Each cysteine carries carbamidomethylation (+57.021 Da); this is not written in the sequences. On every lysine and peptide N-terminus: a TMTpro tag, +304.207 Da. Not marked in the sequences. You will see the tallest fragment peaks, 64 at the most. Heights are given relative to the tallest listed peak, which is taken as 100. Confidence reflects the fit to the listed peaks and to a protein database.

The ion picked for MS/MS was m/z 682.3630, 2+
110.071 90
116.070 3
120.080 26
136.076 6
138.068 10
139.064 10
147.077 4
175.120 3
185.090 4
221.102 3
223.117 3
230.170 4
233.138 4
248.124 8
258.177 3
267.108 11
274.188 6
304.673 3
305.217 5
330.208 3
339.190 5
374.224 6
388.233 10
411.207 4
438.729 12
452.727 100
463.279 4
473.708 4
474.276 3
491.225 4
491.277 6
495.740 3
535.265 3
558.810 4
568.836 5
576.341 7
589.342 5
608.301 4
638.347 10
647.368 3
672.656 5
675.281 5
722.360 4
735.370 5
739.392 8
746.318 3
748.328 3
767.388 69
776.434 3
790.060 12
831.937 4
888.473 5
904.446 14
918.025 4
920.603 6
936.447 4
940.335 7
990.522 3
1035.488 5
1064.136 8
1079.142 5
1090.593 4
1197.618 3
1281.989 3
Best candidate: DAFEHIVTQ [0.95]
Share of listed intensity explained: 58% | Backbone bonds with an ion: 6 of 8 | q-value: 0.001 | Organism: Homo sapiens | Cleavage: one end was not made by the enzyme
Peak identities:
ion	m/z
imm(H)	110.071
imm(F)	120.080
y1	147.077
y2	248.124
int(EH)	267.108
b5 2+	452.727
a2	463.279
b2	491.277
b3	638.347
a4	739.392
b4	767.388
b5	904.446

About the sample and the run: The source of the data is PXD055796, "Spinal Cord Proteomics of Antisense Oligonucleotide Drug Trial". The specimen is from Homo sapiens. Experimental condition: run type: fraction series; material: spinal cord tissue; extract: high-pH reversed-phase peptide fraction; fraction: 56. The enzyme used for digestion was trypsin. Data were collected with HCD fragmentation on Orbitrap Astral.